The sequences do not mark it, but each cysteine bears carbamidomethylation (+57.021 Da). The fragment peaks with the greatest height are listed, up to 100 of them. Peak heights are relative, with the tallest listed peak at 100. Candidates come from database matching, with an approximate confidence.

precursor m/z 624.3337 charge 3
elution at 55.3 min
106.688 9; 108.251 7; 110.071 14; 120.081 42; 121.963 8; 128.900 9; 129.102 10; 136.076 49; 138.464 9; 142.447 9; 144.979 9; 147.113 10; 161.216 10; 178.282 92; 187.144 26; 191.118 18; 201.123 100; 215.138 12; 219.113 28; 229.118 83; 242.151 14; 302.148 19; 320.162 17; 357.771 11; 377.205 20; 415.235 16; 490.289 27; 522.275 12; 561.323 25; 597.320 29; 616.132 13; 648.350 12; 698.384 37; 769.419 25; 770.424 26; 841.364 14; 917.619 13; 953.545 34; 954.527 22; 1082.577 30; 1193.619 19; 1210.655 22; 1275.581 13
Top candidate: VEFATLQEALAHALTEK (0.99)
Modified residues: none | Formula: C84H135N21O27 | Explained intensity: 65% | Backbone bonds with an ion: 10 of 16 | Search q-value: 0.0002 | From protein: Nuclear mitotic apparatus protein 1 (NUMA1, Q14980) | Neutral mass: 1869.979 Da | Residues the ladder does not order: V1-E2, F3-L6, A9-L10, T15-E16
Labelled peaks: Imm-H = 110.07, Imm-F = 120.08, y1-18 = 129.10, y1 = 147.11, internal TL-28 = 187.14, internal FA-28 = 191.12, a2 = 201.12, internal TL = 215.14, internal FA = 219.11, b2 = 229.12, internal LQ = 242.15, internal FAT-18 = 302.15, internal FAT = 320.16, y3 = 377.21, y4 = 490.29, y5 = 561.32, y11-17^2 = 597.32, y6 = 698.38, y7 = 769.42, y9 = 953.55, y10 = 1082.58, y11-17 = 1193.62, y11 = 1210.66

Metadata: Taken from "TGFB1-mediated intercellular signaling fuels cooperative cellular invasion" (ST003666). This sample is of Homo sapiens origin. Recorded for this sample: material: conditioned medium; strain: follower subpopulation. The protease here was trypsin. Acquisition: HCD on Thermo Orbitrap Fusion Lumos Tribrid.